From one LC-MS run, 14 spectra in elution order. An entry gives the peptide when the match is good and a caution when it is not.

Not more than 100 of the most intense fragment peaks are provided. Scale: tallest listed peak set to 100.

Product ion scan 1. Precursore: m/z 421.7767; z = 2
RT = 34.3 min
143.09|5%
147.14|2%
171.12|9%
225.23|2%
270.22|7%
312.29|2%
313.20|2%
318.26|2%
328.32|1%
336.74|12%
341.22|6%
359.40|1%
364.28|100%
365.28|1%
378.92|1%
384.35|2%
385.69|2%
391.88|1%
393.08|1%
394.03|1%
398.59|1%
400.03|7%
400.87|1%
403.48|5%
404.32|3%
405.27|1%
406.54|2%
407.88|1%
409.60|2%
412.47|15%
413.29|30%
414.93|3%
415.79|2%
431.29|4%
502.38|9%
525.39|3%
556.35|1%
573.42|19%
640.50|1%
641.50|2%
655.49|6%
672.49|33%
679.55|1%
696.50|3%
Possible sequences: {"AVVAALK[+43.0058]K": 0.90}
Calculated monoisotopic mass: 841.5385 Da; Precursor mass error: +0.4 ppm; Matched intensity: 37%; Bond coverage: 6 of 7; Taxon: Bacillus subtilis; Observed mass: 841.539 Da; Order not shown by the fragments: A1-V2
Peaks accounted for:
672.49,y6
573.42,y5
336.74,y6++
171.12,b2
502.38,y4
270.22,b3
655.49,y6-NH3
341.22,b4
143.09,a2
431.29,y3
696.50,b7
525.39,b6

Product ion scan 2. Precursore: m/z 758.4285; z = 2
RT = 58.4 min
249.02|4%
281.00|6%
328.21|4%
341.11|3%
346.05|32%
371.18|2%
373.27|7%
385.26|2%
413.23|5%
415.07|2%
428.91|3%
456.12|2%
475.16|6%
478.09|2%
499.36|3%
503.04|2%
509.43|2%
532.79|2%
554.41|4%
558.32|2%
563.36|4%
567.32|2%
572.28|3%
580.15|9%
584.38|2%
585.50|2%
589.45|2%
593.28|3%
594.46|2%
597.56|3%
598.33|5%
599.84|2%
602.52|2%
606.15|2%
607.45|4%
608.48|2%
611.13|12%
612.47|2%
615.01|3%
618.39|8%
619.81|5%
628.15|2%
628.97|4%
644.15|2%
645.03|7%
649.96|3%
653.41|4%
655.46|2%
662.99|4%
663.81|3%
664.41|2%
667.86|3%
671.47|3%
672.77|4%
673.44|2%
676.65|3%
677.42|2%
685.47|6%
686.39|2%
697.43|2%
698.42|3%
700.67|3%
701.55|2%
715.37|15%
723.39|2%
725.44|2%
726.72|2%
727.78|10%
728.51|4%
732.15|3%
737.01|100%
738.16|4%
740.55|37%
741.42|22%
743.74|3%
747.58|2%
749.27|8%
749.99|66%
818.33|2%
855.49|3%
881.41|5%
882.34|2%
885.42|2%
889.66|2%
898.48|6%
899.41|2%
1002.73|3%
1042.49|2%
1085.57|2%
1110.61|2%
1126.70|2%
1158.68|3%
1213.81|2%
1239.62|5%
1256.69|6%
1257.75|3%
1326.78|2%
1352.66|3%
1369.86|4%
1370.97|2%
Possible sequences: {"K[+43.0058]ADRIAAEGSTLIK": 0.50, "[+43.0058]-KADRIAAEGSTLIK": 0.40}
The fragments leave the site open.
Taxon: Bacillus subtilis; Observed mass: 1514.842 Da
Peaks accounted for under the best match:
580.15,y11++
618.39,y6
373.27,y3
898.48,b8
1239.62,b12-NH3
881.41,b8-NH3
1369.86,b13
698.42,b6
1158.68,y11
1352.66,b13-NH3
1002.73,y10
341.11,b3-NH3
1326.78,y13-H2O
818.33,y8
1042.49,b10
1370.97,b13 isotope
899.41,b8 isotope
882.34,b8-NH3 isotope

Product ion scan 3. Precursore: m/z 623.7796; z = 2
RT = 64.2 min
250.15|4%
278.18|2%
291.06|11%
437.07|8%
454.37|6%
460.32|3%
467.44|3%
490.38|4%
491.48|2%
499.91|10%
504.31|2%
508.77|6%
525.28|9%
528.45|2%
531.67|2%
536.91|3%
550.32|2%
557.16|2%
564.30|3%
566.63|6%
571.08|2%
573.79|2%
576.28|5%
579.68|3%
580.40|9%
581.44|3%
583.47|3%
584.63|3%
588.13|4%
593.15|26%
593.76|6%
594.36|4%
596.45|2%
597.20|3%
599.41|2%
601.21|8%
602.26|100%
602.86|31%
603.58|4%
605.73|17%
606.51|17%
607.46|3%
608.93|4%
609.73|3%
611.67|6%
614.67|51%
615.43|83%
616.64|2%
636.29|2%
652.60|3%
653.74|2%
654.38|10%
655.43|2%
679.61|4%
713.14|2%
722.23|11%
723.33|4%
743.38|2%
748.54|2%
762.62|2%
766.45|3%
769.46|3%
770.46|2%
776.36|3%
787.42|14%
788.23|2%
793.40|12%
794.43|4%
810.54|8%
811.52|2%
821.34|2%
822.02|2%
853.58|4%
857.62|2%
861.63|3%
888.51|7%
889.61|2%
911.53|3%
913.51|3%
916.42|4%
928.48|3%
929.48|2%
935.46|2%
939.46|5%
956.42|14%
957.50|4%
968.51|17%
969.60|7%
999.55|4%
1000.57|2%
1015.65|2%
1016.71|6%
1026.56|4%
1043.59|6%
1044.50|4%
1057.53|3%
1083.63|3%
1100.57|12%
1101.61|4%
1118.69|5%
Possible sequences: {"[+43.0058]-MRFDEAYSGK": 0.85, "something else": 0.15}
Calculated monoisotopic mass: 1245.5448 Da; Precursor mass error: -0.1 ppm; Matched intensity: 30%; Bond coverage: 8 of 9; Taxon: Bacillus subtilis; Observed mass: 1245.545 Da; Order not shown by the fragments: M1-R2
Peaks accounted for:
614.67,precursor-H2O++
593.15,b4
956.42,b7
1100.57,b9
793.40,b6
722.23,b5
291.06,y3
654.38,y6
525.28,y5
437.07,y4-NH3
454.37,y4
1043.59,b8
576.28,b4-NH3
939.46,b7-NH3
794.43,b6 isotope
916.42,y8
957.50,b7 isotope
1101.61,b9 isotope
723.33,b5 isotope
1044.50,b8 isotope
769.46,y7
776.36,b6-NH3
460.32,b3-H2O
655.43,y6 isotope
636.29,y6-H2O
770.46,y7 isotope

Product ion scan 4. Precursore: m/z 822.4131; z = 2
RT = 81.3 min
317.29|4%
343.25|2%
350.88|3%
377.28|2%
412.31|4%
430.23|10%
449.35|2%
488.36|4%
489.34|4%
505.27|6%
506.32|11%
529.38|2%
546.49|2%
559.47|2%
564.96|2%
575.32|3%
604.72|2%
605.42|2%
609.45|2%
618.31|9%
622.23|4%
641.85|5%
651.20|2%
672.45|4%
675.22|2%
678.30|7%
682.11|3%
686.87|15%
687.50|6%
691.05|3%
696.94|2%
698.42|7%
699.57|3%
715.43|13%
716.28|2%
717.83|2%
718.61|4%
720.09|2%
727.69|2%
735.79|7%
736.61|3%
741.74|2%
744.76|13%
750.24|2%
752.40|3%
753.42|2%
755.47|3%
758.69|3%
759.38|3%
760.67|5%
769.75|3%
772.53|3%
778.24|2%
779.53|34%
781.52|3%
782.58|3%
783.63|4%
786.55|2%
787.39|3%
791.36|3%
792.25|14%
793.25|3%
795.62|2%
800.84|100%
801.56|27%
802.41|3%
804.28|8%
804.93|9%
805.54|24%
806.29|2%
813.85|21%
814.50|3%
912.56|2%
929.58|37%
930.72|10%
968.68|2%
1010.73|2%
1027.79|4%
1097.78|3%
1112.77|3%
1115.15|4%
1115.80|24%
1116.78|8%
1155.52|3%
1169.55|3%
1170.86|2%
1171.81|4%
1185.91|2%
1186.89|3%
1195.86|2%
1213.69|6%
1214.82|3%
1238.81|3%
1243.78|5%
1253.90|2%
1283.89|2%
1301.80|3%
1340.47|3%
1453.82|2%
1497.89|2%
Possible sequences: {"[+43.0058]-LDEKGEPTLELNDK": 0.85, "something else": 0.15}
Calculated monoisotopic mass: 1642.8050 Da; Precursor mass error: +4.0 ppm; Matched intensity: 25%; Bond coverage: 8 of 13; Taxon: Bacillus subtilis; Observed mass: 1642.812 Da; Order not shown by the fragments: G5-E6, P7-L9, L11-D13
Peaks accounted for:
929.58,y8
1115.80,y10
686.87,y12++
715.43,b6
744.76,y13++
930.72,y8 isotope
618.31,y5
1116.78,y10 isotope
698.42,b6-NH3
1243.78,y11
489.34,y4
699.57,b6-NH3 isotope
1155.52,b10
814.50,y7-H2O
529.38,b4
716.28,b6 isotope
1497.89,b13
912.56,y8-NH3

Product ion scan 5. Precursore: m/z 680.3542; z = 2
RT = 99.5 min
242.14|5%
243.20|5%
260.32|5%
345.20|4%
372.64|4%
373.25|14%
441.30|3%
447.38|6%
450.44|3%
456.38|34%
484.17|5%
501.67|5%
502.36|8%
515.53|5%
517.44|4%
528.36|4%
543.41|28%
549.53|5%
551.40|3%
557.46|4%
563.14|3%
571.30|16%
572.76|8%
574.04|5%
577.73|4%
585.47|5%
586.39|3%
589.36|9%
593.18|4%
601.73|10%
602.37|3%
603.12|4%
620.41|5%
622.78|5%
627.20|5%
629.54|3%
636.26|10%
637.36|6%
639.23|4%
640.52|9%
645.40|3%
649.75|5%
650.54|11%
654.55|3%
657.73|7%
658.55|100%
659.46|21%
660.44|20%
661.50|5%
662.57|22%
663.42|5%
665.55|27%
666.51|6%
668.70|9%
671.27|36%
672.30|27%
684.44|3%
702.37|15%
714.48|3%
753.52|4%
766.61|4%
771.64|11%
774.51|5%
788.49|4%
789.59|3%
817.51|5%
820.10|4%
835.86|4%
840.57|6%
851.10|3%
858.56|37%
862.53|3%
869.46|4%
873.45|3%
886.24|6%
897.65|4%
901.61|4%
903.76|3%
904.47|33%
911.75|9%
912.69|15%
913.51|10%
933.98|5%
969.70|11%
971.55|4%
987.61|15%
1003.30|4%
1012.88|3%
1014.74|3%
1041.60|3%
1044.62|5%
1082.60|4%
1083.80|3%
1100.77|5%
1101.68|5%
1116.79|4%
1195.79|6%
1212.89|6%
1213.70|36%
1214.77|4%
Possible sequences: {"[+43.0058]-SELESIDSPVIK": 0.90}
Calculated monoisotopic mass: 1358.6929 Da; Precursor mass error: +0.7 ppm; Matched intensity: 51%; Bond coverage: 8 of 11; Taxon: Bacillus subtilis; Observed mass: 1358.694 Da; Order not shown by the fragments: S1-L3, P9-V10
Peaks accounted for:
658.55,y6
858.56,y8
1213.70,b11
671.27,precursor-H2O++
456.38,y4
904.47,b8
543.41,y5
659.46,y6 isotope
571.30,b5-H2O
987.61,y9
702.37,b6
373.25,b3
771.64,y7
640.52,y6-H2O
589.36,b5
502.36,b4
840.57,y8-H2O
817.51,b7
260.32,y2
242.14,b2-H2O
484.17,b4-H2O
753.52,y7-H2O
1214.77,b11 isotope
345.20,a3
684.44,b6-H2O

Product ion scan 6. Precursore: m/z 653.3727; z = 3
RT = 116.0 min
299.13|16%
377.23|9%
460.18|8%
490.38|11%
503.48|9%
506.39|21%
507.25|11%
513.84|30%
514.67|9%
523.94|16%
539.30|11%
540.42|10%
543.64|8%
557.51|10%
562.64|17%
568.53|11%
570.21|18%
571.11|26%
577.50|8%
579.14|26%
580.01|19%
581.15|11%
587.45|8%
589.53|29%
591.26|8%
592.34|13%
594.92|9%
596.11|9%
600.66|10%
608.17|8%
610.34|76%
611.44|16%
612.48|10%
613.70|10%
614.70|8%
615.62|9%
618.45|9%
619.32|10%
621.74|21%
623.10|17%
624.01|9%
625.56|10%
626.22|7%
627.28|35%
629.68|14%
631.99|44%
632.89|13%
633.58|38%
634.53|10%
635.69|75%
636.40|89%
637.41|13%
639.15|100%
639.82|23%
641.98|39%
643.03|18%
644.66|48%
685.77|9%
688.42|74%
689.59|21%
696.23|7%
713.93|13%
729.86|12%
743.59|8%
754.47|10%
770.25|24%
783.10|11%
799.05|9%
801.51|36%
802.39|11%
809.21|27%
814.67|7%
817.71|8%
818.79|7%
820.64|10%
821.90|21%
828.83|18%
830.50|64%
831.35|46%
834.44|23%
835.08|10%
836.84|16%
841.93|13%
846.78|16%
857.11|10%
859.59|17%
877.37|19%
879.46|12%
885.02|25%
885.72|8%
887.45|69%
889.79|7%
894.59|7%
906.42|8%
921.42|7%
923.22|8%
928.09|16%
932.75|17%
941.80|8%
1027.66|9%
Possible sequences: {"NALPHLK[+43.0058]DPQIVVIETK": 0.85, "something else": 0.15}
Calculated monoisotopic mass: 1957.0997 Da; Precursor mass error: -1.7 ppm; Matched intensity: 23%; Bond coverage: 10 of 16; Taxon: Bacillus subtilis; Observed mass: 1957.096 Da; Order not shown by the fragments: N1-A2, P4-K7, P9-Q10, E15-T16
Peaks accounted for:
635.69,b11++
688.42,y6
887.45,y15++
830.50,y14++
801.51,y7
513.84,y9++
589.53,y5
689.59,y6 isotope
299.13,b3
490.38,y4
802.39,y7 isotope
377.23,y3
906.42,b16++
817.71,b7

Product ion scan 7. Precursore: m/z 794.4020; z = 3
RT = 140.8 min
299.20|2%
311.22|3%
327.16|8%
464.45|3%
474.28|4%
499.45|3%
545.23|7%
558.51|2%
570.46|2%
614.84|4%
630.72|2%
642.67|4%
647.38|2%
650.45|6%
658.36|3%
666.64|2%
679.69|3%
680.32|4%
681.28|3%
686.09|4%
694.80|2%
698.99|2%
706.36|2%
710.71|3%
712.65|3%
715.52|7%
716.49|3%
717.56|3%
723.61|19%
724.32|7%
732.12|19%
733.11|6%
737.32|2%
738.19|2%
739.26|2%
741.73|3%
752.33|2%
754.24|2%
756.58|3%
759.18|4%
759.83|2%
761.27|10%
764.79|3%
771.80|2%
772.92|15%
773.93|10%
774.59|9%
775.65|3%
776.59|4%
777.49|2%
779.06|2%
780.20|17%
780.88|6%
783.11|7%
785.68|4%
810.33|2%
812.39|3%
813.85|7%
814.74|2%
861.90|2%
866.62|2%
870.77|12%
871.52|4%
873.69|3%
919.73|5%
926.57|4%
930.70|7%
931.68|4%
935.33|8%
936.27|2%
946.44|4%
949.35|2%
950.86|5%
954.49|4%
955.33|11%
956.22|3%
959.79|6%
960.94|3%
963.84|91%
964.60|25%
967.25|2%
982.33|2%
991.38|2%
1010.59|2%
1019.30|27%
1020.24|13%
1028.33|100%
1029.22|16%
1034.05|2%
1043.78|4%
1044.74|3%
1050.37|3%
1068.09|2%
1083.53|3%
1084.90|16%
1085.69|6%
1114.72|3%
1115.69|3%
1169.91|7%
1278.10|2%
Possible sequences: {"[+43.0058]-GLIEGENYPHLSQHIGEFLGK": 0.85, "something else": 0.15}
Calculated monoisotopic mass: 2380.1812 Da; Precursor mass error: +1.3 ppm; Matched intensity: 46%; Bond coverage: 10 of 20; Taxon: Bacillus subtilis; Observed mass: 2380.184 Da; Order not shown by the fragments: N7-Y8, P9-H10, S12-I15, G16-K21
Peaks accounted for:
1028.33,y18++ or y9
963.84,y17++
1019.30,y18-H2O++ or y18-NH3++
732.12,y13++
723.61,y19+++ or y13-NH3++
1084.90,y19++
870.77,y15++
761.27,y20+++
935.33,y16++
327.16,b3
650.45,y6
614.84,y11++
1115.69,y10
1010.59,y9-H2O

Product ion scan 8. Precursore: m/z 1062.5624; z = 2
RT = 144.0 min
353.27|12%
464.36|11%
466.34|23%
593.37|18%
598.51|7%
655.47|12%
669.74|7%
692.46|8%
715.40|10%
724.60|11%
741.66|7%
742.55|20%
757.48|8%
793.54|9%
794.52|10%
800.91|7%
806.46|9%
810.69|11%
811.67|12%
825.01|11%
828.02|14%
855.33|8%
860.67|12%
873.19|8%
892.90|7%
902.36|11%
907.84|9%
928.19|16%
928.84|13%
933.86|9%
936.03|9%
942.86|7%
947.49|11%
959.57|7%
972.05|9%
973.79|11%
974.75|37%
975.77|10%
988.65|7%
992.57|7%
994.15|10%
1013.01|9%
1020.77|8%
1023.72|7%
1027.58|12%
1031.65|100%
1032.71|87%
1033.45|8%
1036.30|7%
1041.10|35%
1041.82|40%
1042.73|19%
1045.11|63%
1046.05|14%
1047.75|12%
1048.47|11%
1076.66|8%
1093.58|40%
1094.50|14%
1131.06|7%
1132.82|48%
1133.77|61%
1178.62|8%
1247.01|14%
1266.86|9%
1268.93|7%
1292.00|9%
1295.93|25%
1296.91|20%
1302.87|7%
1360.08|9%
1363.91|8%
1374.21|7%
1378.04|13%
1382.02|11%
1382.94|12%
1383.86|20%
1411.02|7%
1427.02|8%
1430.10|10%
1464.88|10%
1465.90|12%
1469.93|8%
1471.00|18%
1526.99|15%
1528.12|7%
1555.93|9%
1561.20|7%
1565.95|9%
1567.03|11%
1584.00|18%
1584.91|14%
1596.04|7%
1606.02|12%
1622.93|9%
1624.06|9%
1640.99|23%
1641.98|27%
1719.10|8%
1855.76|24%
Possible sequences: {"[+57.0215]-IVTIGGGSSYTPELVEGFIK": 0.70, "something else": 0.30}
Observed mass: 2123.110 Da
Peaks accounted for:
1031.65,y9
1132.82,y10
1093.58,b11
974.75,b10-H2O
1641.98,y16 isotope
1295.93,y11
1640.99,y16
466.34,b4-H2O
742.55,b8
1296.91,y11 isotope
593.37,y5
1584.00,y15
928.19,y18++
1526.99,y14
1094.50,b11 isotope
1584.91,y15 isotope
1382.94,y12
655.47,b7
811.67,b9-H2O
353.27,b3-H2O
724.60,b8-H2O
464.36,y4
975.77,b10-H2O isotope
1565.95,y15-H2O
1622.93,y16-H2O
1624.06,y16-H2O isotope
1076.66,b11-NH3
1469.93,y13
692.46,y6
992.57,b10
1528.12,y14 isotope
1302.87,b13-NH3
598.51,b6

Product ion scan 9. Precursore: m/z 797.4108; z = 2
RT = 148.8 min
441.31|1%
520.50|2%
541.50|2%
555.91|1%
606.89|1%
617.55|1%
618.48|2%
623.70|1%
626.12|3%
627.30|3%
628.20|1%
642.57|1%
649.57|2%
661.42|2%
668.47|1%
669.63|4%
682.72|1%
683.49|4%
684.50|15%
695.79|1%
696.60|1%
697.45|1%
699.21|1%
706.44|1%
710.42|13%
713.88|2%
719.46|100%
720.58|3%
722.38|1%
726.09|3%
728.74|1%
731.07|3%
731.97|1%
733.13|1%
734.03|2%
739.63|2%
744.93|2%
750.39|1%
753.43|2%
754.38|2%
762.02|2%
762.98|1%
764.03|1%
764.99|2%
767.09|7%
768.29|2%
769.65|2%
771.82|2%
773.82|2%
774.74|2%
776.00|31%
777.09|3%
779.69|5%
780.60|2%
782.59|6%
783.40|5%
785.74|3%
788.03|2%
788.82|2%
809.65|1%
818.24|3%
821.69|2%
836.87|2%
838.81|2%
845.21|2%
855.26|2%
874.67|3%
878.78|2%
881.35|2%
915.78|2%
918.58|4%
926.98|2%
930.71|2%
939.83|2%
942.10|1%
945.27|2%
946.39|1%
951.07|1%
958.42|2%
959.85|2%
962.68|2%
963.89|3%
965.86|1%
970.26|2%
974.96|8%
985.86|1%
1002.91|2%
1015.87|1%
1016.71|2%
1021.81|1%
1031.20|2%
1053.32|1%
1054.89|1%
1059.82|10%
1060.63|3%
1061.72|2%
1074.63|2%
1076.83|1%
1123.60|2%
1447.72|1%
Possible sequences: {"[+43.0058]-LPEDFQTAEFLLK": 0.85, "something else": 0.15}
Calculated monoisotopic mass: 1592.8086 Da; Precursor mass error: -1.0 ppm; Matched intensity: 32%; Bond coverage: 2 of 12; Taxon: Bacillus subtilis; Observed mass: 1592.807 Da; Order not shown by the fragments: P2-E9, F10-K13
Peaks accounted for:
719.46,y12++
710.42,y12-H2O++
627.30,b5-H2O
520.50,y4
628.20,b5-H2O isotope

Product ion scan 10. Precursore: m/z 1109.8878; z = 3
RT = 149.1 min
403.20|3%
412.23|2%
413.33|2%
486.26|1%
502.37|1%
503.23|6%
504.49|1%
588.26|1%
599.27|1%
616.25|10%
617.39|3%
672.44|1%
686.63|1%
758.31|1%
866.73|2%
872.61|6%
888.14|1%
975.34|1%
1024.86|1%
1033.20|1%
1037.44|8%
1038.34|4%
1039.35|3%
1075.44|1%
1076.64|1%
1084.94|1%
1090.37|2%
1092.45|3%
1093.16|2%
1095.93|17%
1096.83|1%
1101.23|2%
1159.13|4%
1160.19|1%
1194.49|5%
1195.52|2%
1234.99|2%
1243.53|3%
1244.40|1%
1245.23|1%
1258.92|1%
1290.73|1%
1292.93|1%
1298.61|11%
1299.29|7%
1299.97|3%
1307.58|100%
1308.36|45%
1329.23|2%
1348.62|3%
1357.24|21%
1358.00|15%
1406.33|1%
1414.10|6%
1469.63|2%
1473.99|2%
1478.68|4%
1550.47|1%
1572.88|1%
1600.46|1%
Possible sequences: {"[+43.0058]-GIC[+57.0215]EIVPEADGQNQMETLSGRIAEALRQAK": 0.35, "something else": 0.65}
Observed mass: 3326.642 Da
Peaks accounted for:
1307.58,y24++
1298.61,y24-NH3++ or y24-H2O++
616.25,b5
1037.44,b28+++
1414.10,b26++
503.23,b4
1299.97,y12
617.39,b5 isotope
1101.23,y20++

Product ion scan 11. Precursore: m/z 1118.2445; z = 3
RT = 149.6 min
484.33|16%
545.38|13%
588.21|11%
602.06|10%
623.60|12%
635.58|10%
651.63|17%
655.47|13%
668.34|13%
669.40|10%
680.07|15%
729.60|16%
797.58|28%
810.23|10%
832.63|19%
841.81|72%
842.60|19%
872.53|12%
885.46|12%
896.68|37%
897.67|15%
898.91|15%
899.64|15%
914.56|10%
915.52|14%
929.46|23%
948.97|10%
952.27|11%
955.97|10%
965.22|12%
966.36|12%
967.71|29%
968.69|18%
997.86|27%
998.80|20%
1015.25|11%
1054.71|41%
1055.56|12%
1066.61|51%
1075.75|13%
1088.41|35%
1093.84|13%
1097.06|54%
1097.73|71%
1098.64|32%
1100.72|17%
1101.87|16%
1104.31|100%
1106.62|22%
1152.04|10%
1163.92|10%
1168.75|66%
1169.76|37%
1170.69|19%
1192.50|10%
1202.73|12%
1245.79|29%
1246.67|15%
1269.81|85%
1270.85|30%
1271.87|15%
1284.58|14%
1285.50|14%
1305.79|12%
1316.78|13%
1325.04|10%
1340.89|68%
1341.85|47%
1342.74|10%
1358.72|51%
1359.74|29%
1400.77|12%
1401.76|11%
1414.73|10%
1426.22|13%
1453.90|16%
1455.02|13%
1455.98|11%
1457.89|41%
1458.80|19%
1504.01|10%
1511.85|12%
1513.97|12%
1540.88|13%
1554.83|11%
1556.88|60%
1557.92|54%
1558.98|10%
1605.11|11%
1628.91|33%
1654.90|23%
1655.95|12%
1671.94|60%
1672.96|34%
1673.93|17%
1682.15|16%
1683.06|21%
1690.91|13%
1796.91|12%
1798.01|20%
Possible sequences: {"[+43.0058]-LPSDVEEREFIVVDPMLATGGSAVEAIHSLK": 0.60, "something else": 0.40}
Observed mass: 3351.712 Da
Peaks accounted for:
1269.81,y13
841.81,y17++
1340.89,y14
1168.75,y12
1671.94,b14
1556.88,b13
1557.92,b13 isotope
1066.61,y30+++
1358.72,b11
1341.85,y14 isotope
1054.71,y10
1457.89,b12
896.68,y8
1169.76,y12 isotope
1672.96,b14 isotope
967.71,y9
1245.79,b10
1359.74,b11 isotope
797.58,y7
1654.90,b14-NH3
1458.80,b12 isotope
968.69,y9 isotope
484.33,y4
1682.15,y17
729.60,b12++
1453.90,y15
897.67,y8 isotope
680.07,b11++
1246.67,b10 isotope
1455.02,y15 isotope
1055.56,y10 isotope
1655.95,b14-NH3 isotope
623.60,b10++
635.58,y13++
948.97,y19++
1504.01,b28++

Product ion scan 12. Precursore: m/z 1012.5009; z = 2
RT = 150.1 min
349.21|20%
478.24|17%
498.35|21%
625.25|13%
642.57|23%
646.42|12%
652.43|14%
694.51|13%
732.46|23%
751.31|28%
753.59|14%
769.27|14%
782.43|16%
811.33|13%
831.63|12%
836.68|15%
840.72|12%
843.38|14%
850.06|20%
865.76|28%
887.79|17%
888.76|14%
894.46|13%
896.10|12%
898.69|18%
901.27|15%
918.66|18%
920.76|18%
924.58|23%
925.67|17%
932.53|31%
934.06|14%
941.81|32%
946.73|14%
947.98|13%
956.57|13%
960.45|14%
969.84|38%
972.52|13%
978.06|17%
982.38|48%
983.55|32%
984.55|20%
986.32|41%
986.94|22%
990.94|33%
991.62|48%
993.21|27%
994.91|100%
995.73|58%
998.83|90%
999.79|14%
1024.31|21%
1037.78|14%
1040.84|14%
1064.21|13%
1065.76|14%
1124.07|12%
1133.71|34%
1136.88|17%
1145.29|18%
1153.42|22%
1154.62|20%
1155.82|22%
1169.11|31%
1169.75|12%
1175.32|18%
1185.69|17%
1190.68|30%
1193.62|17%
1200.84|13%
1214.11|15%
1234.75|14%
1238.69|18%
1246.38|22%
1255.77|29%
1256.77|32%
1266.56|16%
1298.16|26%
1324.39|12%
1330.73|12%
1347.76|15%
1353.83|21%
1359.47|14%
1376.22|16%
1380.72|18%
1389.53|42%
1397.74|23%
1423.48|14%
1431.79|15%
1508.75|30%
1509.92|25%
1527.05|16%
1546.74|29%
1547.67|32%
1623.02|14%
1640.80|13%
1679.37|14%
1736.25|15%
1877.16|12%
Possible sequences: no confident match
Observed mass: 2022.987 Da

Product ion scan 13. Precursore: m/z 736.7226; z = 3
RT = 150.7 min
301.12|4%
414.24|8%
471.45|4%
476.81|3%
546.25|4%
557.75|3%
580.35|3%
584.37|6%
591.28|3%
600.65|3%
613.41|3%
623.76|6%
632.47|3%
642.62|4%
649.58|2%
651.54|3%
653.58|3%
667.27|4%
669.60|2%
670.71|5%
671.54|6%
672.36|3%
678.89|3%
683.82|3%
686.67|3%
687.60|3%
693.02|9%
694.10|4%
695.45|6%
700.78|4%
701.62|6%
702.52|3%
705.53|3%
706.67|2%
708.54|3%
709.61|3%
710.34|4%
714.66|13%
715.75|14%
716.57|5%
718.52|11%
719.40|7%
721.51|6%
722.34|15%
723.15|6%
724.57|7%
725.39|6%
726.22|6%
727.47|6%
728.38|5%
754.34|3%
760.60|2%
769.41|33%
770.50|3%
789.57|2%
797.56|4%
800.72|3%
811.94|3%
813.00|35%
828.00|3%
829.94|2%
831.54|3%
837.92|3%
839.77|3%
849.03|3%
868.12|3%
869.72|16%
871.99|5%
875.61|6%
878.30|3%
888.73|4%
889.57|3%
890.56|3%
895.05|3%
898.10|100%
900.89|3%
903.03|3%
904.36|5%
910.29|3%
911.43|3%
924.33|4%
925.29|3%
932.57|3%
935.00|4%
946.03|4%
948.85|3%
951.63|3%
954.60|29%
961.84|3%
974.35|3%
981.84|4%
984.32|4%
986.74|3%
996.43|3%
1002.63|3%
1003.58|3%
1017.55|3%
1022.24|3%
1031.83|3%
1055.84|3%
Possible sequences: {"[+43.0058]-SGLLGISGFSSDLRDIVEATK": 0.90}
Calculated monoisotopic mass: 2207.1434 Da; Precursor mass error: +1.2 ppm; Matched intensity: 40%; Bond coverage: 6 of 20; Taxon: Bacillus subtilis; Observed mass: 2207.146 Da; Order not shown by the fragments: S1-L3, G8-F9, S10-K21
Peaks accounted for:
898.10,y17++
813.00,y15++
769.41,y14++
954.60,y18++
869.72,y16++
414.24,b4
875.61,b9
671.54,b7
584.37,b6
672.36,b7 isotope

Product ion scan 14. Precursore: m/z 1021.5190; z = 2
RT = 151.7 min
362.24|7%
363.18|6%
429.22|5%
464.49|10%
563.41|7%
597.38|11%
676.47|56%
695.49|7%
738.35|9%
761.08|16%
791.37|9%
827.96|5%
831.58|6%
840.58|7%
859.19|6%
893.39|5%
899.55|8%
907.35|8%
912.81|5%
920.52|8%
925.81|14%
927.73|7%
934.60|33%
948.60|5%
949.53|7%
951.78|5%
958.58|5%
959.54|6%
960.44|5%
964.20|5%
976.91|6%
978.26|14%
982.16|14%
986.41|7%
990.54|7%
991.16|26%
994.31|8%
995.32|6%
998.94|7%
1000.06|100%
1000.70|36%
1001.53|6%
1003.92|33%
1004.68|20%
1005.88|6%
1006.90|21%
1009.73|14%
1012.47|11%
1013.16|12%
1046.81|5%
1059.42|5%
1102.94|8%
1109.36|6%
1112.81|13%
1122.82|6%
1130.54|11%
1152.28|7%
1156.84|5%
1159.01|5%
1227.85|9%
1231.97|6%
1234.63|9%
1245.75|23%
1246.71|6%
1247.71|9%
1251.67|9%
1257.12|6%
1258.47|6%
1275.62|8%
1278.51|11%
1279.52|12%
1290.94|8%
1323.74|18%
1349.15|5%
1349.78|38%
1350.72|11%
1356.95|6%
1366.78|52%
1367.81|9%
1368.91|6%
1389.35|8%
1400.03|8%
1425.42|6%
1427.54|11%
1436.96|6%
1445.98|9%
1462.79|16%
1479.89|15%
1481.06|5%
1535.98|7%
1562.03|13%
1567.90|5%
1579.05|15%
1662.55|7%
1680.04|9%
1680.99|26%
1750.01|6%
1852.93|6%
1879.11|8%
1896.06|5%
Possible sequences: {"[+43.0058]-MPVLIAEDPLDC[+57.0215]VAIGTGK": 0.85, "something else": 0.15}
Calculated monoisotopic mass: 2041.0224 Da; Precursor mass error: +0.5 ppm; Matched intensity: 18%; Bond coverage: 9 of 18; Taxon: Bacillus subtilis; Observed mass: 2041.023 Da; Order not shown by the fragments: P2-I5, A6-E7, D11-A14, G16-G18
Peaks accounted for:
934.60,y18++
1680.99,b15
1245.75,y12
1009.73,b9
925.81,y18-H2O++
1112.81,y11-H2O
1012.47,precursor-H2O++
1130.54,y11
597.38,b5
1227.85,y12-H2O
1445.98,y14
920.52,y9
362.24,y4
1246.71,y12 isotope
1122.82,b10
1567.90,b14
1896.06,b18

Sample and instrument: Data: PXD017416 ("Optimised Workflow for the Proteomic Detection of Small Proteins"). Source species: Bacillus subtilis subsp. subtilis str. 168. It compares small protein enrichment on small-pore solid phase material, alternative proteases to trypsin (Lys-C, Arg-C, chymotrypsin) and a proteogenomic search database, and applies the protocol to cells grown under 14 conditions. The sample: strain: 168 trp+; material: cells; extract: Lys-C digest; method: LTQ Orbitrap Elite, CID. Protein digestion was performed with trypsin. Fragmentation was done with CID. Fragment masses are of low resolution, good to about 0.5 m/z.